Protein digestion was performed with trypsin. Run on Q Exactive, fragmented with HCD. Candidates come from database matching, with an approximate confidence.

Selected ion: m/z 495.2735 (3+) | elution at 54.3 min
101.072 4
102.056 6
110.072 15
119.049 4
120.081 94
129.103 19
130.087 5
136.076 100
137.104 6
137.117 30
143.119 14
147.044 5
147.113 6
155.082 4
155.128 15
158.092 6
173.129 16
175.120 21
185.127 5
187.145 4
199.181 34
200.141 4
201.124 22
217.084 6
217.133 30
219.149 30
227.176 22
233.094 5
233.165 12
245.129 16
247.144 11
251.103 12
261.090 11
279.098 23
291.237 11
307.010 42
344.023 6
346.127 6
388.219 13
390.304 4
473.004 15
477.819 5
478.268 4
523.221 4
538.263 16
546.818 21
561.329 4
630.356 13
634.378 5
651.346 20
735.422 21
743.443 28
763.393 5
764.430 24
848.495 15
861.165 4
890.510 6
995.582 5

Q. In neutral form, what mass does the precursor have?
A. From (m/z − 1.00728) × 3 we get 1482.799 Da.

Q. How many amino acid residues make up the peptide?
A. 12 residues long.

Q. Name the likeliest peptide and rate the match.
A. YDLPFITDEVK(+8)K(+8) [99%]

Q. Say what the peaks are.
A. immonium E (102.06), immonium F (120.08), immonium Y (136.08), y(1)-H2O+ (137.12), y(1)+ (155.13), y(3)-NH3++ (187.15), a(2)+ (251.10), b(2)-H2O+ (261.09), b(2)+ (279.10), y(2)+ (291.24), internal TDE (346.13), y(3)+ (390.30), y(9)++ (546.82), y(5)+ (634.38), y(6)+ (735.42), y(7)+ (848.50), y(8)+ (995.58)

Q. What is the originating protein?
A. Microsomal triglyceride transfer protein large subunit (MTTP, P55157, Homo sapiens), residues 511 to 522.

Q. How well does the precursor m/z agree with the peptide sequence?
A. The calculated m/z equals 495.2720; accordingly, the error equals +3.1 ppm.

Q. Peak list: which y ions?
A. y1, y2, y3, y5, y6, y7, y8 and y9.

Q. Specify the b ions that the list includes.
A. b2.